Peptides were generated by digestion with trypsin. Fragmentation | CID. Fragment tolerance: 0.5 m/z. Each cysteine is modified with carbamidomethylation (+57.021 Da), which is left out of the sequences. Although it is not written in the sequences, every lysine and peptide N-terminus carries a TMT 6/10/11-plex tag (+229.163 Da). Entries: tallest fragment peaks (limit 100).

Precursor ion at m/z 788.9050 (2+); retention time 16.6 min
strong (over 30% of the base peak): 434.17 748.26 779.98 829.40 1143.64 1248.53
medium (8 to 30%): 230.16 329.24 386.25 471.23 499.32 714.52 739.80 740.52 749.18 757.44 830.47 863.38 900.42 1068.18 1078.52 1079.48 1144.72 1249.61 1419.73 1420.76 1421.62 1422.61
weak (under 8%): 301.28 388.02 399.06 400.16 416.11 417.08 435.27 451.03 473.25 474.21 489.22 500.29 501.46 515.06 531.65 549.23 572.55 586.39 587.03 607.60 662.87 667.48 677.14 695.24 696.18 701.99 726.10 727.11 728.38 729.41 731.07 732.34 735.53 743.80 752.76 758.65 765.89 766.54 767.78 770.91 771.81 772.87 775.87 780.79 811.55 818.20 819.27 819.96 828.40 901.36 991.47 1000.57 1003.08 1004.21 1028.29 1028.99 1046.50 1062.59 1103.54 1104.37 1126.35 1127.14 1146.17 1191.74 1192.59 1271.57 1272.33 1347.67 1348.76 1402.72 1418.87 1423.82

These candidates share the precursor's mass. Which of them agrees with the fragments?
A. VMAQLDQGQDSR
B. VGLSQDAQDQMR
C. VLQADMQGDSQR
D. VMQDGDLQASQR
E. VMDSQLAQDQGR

Chosen: B (VGLSQDAQDQMR). Matched b and y fragment ions: 6 for A, 20 for B, 3 for C, 4 for D and 4 for E.

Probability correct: 0.99
Fragment matches:
301.28	a(1)
329.24	b(1)
386.25	b(2)
434.17	y(3)
435.27	y(3) 13C
471.23	a(3)
499.32	b(3)
549.23	y(4)
586.39	b(4)
714.52	b(5)
748.26	y(6)
749.18	y(6) 13C
779.98	precursor-18^2
829.40	b(6)
830.47	b(6) 13C
863.38	y(7)
900.42	b(7)
901.36	b(7) 13C
991.47	y(8)
1000.57	a(8)
1078.52	y(9)
1079.48	y(9) 13C
1143.64	b(9)
1144.72	b(9) 13C
1248.53	y(11)
1249.61	y(11) 13C
1271.57	b(10)
1402.72	b(11)